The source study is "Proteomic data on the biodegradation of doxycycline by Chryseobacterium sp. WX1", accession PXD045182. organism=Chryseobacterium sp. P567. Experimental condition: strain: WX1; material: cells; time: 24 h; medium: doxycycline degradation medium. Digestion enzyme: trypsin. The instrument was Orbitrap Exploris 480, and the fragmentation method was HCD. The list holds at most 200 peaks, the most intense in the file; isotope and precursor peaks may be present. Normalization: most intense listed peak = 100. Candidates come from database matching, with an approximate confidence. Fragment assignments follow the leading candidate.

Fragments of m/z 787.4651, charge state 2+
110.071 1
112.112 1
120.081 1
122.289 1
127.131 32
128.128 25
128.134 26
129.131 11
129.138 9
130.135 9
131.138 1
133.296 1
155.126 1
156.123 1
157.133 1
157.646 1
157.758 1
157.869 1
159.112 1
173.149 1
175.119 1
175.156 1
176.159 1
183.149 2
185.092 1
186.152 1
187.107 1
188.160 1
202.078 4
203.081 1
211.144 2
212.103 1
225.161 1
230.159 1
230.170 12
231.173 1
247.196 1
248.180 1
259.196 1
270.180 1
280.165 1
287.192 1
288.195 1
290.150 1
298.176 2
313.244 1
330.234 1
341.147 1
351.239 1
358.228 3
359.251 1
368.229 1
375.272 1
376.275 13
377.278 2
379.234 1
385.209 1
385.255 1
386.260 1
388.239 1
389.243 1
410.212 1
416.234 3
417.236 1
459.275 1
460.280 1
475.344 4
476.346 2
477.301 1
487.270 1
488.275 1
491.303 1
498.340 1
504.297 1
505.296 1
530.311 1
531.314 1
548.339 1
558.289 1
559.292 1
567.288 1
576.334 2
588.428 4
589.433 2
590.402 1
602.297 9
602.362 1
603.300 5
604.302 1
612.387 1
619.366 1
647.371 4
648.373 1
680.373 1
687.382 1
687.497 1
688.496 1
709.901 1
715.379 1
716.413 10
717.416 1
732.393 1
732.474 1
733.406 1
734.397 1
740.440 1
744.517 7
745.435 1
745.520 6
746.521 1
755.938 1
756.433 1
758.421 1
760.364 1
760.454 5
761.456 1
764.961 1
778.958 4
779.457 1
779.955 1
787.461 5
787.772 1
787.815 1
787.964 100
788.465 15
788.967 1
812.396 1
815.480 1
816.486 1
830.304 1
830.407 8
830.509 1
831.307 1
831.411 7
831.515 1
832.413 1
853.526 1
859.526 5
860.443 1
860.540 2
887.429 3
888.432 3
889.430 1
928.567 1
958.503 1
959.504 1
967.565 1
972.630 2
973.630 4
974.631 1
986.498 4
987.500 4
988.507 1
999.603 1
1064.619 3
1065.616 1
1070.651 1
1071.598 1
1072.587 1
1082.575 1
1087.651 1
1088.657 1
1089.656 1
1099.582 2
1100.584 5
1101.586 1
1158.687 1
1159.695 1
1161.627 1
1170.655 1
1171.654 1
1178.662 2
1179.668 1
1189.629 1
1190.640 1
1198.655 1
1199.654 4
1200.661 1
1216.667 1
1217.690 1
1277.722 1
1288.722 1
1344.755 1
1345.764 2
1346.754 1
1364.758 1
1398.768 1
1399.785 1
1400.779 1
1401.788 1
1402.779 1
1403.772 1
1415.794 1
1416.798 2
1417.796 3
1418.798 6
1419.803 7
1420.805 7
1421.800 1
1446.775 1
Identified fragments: 127.131 -> reporter ion, 128.134 -> reporter ion, 128.128 -> reporter ion, 376.275 -> y_1, 230.170 -> tag ion, 129.131 -> reporter ion, 129.138 -> reporter ion, 130.135 -> reporter ion, 602.297 -> b_4, 830.407 -> b_6, 831.411 -> b_6 M+1, 744.517 -> y_5, 745.520 -> y_5 M+1, 787.461 -> p++, 603.300 -> b_4 M+1, 987.500 -> b_8 M+1, 588.428 -> y_3, 475.344 -> y_2, 986.498 -> b_8, 416.234 -> b_2, 887.429 -> b_7, 888.432 -> b_7 M+1, 1099.582 -> b_9, 377.278 -> y_1 M+1, 589.433 -> y_3 M+1, 972.630 -> y_7, 476.346 -> y_2 M+1, 958.503 -> a_8, 487.270 -> b_3, 287.192 -> b_1, 715.379 -> b_5, 959.504 -> a_8 M+1, 388.239 -> a_2, 1198.655 -> b_10, 231.173 -> tag ion M+1, 417.236 -> b_2 M+1, 131.138 -> reporter ion, 832.413 -> b_6 M+2, 459.275 -> a_3, 488.275 -> b_3 M+1, 988.507 -> b_8 M+2, 687.497 -> y_4, 1158.687 -> y_9, 259.196 -> a_1, 288.195 -> b_1 M+1, 1087.651 -> y_8, 270.180 -> int GVL, 389.243 -> a_2 M+1, 604.302 -> b_4 M+2, 889.430 -> b_7 M+2, 359.251 -> y_1-NH3, 687.382 -> a_5, 385.209 -> int LDGV, 812.396 -> b_6-H2O, 1170.655 -> a_10, 746.521 -> y_5 M+2, 460.280 -> a_3 M+1, 1171.654 -> a_10 M+1
Proposed peptides: {"(tmt)-GEADLDGVLVK(tmt)": 0.99}
Mods: a TMT 6/10/11-plex tag on the N-terminus and a TMT 6/10/11-plex tag on K11
Elemental formula: C64[13C]8H122N14[15N]2O22
Matched intensity: 48%
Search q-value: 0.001
Protein: TonB-dependent siderophore receptor (EU348_19685, A0A411DSC4)
Residues the ladder does not order: none